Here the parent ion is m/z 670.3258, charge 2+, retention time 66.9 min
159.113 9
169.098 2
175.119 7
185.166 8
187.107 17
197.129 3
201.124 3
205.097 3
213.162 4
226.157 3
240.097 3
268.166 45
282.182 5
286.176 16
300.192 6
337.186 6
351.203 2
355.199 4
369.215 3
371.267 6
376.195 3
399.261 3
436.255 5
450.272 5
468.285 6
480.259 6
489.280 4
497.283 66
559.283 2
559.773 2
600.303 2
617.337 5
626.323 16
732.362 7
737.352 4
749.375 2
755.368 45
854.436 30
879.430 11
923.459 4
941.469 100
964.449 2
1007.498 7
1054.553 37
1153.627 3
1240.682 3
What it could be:
#1 FGQQFDQLSNR | 0.90
Mods: none
Calculated mass: 1338.6317 Da
Matched intensity: 10%
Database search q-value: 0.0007
Protein match: Disabled homolog 2 (Dab2, P98078)
Organism: Mus musculus
Neutral mass: 1338.637 Da
Ions assigned:
175.119: y1
376.195: y3
489.280: y4
617.337: y5
732.362: y6
879.430: y7
1007.498: y8
205.097: b2
964.449: b8
600.303: y5-NH3
559.283: y9-H2O(2+)
559.773: y9-NH3(2+)

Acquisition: The biological source of the sample is Mus musculus. The peptides result from digestion with trypsin. Fragmentation was carried out by HCD, with Orbitrap Exploris 480 as the instrument.